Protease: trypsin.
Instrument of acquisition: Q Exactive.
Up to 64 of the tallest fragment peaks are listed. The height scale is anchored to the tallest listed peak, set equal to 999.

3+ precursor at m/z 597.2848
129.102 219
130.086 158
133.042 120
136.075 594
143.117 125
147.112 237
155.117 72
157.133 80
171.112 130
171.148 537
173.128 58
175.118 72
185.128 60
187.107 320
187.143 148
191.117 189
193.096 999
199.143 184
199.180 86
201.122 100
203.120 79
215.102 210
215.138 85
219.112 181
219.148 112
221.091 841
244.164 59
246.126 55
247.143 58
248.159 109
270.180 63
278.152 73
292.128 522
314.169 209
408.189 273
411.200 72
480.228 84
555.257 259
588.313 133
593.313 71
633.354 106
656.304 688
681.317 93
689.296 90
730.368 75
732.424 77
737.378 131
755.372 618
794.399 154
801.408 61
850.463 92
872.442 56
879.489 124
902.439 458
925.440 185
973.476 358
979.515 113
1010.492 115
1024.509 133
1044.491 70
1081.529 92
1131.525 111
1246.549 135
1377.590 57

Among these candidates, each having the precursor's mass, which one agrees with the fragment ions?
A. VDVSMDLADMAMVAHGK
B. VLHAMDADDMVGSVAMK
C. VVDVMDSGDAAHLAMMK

C

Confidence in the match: 90%
Peak identities: 129.102: y1-H2O, 130.086: y1-NH3, 147.112: y1, 171.148: a2, 199.143: b2, 278.152: y2, 314.169: b3, 480.228: y4, 593.313: y5, 689.296: y13++, 730.368: y6, 801.408: y7, 872.442: y8, 1044.491: y10, 1131.525: y11, 1246.549: y12, 1377.590: y13